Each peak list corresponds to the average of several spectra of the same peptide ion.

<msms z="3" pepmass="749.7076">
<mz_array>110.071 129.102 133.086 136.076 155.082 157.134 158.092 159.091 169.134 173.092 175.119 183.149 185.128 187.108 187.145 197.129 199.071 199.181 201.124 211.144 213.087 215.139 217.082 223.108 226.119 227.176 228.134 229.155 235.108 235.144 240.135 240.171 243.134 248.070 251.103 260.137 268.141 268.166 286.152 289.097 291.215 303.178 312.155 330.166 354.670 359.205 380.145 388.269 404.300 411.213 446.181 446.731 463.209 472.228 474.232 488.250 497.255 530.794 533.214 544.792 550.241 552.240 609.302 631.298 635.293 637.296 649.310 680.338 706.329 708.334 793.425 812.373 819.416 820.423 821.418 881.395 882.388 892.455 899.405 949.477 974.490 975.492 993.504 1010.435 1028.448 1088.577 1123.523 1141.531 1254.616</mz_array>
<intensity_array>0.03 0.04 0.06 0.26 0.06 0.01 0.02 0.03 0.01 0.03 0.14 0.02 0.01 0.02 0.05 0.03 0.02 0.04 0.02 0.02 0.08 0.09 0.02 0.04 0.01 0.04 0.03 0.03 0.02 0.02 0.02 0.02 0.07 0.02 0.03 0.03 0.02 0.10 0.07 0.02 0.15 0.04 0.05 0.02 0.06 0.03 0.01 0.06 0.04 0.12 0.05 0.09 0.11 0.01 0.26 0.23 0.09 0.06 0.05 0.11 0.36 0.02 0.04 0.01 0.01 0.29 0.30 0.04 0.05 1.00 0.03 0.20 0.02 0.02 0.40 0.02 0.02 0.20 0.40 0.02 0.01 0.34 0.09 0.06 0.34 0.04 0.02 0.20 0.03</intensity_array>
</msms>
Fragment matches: {"immonium Y": 136.076, "internal AT-H2O": 155.082, "internal AI-CO": 157.134, "y1-NH3": 158.092, "internal AT": 173.092, "y1": 175.119, "internal AI": 185.128, "internal VS": 187.108, "internal TL-CO": 187.145, "internal TL-H2O": 197.129, "internal ES-H2O": 199.071, "internal LL-CO": 199.181, "internal TL": 215.139, "internal ES": 217.082, "internal SY-CO": 223.108, "internal LL": 227.176, "internal YA": 235.108, "internal LE": 243.134, "internal SC(cam)": 248.070, "internal SY": 251.103, "b1": 260.137, "y2-NH3": 286.152, "internal C(cam)Q": 289.097, "y2": 303.178, "internal LES-H2O": 312.155, "internal LES": 330.166, "b2": 359.205, "internal ESY": 380.145, "y3-NH3": 446.181, "y3": 463.209, "b3": 474.232, "y4-NH3": 533.214, "y4": 550.241, "a4": 609.302, "y5-H2O": 631.298, "b4": 637.296, "y5": 649.310, "a5": 680.338, "b5": 708.334, "a6": 793.425, "y6": 812.373, "b6": 821.418, "y7-H2O": 881.395, "y7-H2O M+1": 882.388, "b7": 892.455, "y7": 899.405, "b8-H2O": 975.492, "b8": 993.504, "y8-H2O": 1010.435, "y8": 1028.448, "b9-H2O": 1088.577, "y9-H2O": 1123.523, "y9": 1141.531, "y10": 1254.616}
Best candidate: (itraq4)-DVDYAIATLLESYVSC(cam)QR - confident
Formula: C95[13C]3H155N24[15N]O33S
Explained intensity: 78%
Bond coverage: 17 of 17

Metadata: Source organism: Plasmodium falciparum. For these spectra the fragmentation method was HCD.